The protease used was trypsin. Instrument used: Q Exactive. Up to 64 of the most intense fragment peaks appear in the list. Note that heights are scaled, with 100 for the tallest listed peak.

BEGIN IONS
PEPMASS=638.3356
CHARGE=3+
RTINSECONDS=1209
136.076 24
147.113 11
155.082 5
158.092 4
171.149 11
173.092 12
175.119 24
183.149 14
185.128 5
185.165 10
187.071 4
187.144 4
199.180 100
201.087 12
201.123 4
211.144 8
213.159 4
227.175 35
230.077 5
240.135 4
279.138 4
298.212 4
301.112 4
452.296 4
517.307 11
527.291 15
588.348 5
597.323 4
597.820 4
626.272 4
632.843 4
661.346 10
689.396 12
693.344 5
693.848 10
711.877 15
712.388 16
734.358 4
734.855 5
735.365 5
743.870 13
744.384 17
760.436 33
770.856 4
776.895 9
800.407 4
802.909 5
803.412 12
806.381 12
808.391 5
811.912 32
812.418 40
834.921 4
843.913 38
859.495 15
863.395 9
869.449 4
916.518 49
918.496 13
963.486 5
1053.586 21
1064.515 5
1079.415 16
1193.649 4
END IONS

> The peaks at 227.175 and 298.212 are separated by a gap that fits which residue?
That is a gap of 71.037, so it matches alanine (A) (residue mass 71.037).

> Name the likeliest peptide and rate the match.
- IIAETGAGM(ox)HGVATATVAAR (confidence 0.99)

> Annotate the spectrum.
199.180 = a2+, 916.518 = y10+, 812.418 = y18-CH4SO++ iso1, 843.913 = y18++, 227.175 = b2+, 760.436 = y8+, 811.912 = y18-CH4SO++, 175.119 = y1+, 1053.586 = y11+, 859.495 = y9+, 527.291 = y11++, 711.877 = y16-CH4SO++, 743.870 = y16++, 201.087 = int AE, 173.092 = int AT, 689.396 = y7+, 517.307 = y5+, 808.391 = y17++, 693.344 = y15++, 185.128 = int IA, 155.082 = int AT-H2O, 735.365 = y16-NH3++, 734.855 = y16-H2O++, 588.348 = y6+, 158.092 = y1-NH3+, 298.212 = b3+, 834.921 = y18-H2O++, 201.123 = int TV

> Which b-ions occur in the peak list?
b2 and b3.

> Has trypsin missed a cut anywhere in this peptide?
There are none.

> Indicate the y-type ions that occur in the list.
y1, y5, y6, y7, y8, y9, y10, y11, y15, y16, y17 and y18.

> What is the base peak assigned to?
The peak at m/z 199.180 is the ion a2+, which here means the first 2 residues (II), charge 1+, minus CO.